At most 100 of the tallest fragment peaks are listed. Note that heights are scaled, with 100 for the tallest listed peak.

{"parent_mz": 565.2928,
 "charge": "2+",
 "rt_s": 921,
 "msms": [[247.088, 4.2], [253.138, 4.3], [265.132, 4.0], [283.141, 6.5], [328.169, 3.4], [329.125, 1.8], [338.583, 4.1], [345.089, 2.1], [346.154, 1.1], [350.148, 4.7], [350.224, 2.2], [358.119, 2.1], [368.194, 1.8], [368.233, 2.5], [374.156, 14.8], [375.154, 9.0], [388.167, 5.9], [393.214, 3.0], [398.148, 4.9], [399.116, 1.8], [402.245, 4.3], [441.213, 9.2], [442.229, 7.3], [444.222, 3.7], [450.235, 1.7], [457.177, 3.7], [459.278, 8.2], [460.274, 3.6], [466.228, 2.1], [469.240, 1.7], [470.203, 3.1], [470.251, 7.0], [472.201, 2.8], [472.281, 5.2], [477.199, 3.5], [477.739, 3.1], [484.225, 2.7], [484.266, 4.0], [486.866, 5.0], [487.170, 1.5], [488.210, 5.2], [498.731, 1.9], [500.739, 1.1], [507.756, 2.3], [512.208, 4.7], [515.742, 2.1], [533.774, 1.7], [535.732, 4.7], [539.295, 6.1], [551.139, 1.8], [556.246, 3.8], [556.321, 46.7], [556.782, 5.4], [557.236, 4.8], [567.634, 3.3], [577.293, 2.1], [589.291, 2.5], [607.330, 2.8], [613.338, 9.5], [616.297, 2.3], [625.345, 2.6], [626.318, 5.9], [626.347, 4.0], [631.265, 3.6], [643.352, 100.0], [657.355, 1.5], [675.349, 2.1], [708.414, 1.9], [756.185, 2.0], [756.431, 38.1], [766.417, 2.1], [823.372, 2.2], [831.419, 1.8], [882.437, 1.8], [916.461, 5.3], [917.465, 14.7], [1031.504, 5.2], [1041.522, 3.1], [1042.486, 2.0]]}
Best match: VNC[Carbamidomethyl]ISPGNIR
Chance of being right: 99%
Chemical formula: C46H80N16O15S; Error: +0.1 ppm; Share of listed intensity explained: 51%; Cleavages seen: 5 of 9
Matched peaks: 346.154 -> a3, 374.156 -> b3, 388.167 -> int. NC[Carbamidomethyl]I, 402.245 -> y3, 470.203 -> b4-NH3, 539.295 -> y5-NH3, 556.246 -> b5-H2O, 556.321 -> y5, 556.782 -> parent-NH3^2+, 557.236 -> b5-NH3, 625.345 -> y6-H2O, 626.318 -> y6-NH3, 643.352 -> y6, 756.431 -> y7, 916.461 -> y8

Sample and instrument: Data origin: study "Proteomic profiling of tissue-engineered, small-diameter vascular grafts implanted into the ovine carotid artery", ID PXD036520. Taxonomy: Ovis aries. Digestion protease: trypsin. The instrument was timsTOF Pro.